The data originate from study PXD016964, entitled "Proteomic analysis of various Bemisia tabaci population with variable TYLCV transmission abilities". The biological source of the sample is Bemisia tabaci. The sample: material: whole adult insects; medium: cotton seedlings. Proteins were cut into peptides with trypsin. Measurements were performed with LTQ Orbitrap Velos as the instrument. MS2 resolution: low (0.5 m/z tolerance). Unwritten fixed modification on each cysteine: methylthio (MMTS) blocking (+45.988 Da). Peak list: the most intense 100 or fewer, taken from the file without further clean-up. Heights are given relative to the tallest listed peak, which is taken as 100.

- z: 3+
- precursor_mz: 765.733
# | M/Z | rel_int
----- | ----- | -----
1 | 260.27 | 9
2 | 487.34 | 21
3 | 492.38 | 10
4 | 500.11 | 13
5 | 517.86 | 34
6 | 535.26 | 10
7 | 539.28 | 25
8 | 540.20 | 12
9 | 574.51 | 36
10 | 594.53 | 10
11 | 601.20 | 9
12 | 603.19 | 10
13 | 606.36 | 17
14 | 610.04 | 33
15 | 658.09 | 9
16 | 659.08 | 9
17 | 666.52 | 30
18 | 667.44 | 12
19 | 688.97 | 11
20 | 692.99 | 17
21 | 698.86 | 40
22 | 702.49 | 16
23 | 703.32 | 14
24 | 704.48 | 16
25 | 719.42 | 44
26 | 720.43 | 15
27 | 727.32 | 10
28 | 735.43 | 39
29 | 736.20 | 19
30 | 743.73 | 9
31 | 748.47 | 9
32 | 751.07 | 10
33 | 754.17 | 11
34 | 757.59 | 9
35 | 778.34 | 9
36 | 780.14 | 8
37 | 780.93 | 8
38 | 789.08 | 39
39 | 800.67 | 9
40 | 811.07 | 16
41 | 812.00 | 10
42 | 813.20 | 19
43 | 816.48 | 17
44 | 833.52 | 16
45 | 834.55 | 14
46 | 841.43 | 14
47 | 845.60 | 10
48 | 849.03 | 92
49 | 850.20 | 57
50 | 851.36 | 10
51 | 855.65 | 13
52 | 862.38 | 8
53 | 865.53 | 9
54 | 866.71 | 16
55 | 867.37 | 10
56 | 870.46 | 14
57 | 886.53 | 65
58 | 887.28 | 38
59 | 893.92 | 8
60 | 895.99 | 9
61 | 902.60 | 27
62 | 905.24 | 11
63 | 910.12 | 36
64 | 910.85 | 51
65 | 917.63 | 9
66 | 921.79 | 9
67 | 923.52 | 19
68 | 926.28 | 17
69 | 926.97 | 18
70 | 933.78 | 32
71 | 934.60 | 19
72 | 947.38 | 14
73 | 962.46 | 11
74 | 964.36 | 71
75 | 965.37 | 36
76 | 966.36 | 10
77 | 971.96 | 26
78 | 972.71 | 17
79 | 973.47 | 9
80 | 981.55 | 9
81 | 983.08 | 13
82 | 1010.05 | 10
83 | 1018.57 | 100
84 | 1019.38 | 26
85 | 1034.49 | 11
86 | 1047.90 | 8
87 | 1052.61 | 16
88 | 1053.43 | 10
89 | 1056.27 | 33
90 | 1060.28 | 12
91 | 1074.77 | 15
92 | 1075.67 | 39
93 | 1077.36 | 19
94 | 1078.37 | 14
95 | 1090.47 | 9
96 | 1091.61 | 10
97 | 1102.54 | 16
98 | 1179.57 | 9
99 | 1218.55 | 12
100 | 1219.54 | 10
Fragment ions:
ion	m/z
y2	260.27
y4	487.34
y6	735.43
y8	964.36
y9	1077.36
y10²⁺	603.19
y13²⁺	789.08
y14²⁺	845.60
y15²⁺	902.60
y18²⁺	1056.27
y19²⁺	1091.61
b5	492.38
b6	606.36
b7	719.42
b8	833.52
b9	962.46
b10	1090.47
b11	1218.55
b11²⁺	610.04
b12²⁺	666.52
b15²⁺	855.65
b16²⁺	905.24
b18²⁺	1018.57
b8-NH3	816.48
b7 iso1	720.43
y8 iso1	965.37
y9 iso1	1078.37
b11 iso1	1219.54
Likeliest peptide: LAPPLNINEQQLNDCVNIIK
Assignment confidence: confident
Alternative assignments: none
Modified residues: only the fixed ones
Molecular formula: C99H167N27O31S2
Theoretical neutral mass: 2294.1763 Da
Matched intensity: 35%
Bond coverage: 14 of 19
Protein match: Ornithine aminotransferase (BEMITA_LOCUS4368, A0A9P0A677)
Species: Bemisia tabaci
Precursor neutral mass: 2294.177 Da
Residues the ladder does not order: P3-L5, N13-D14, N17-I18, I19-K20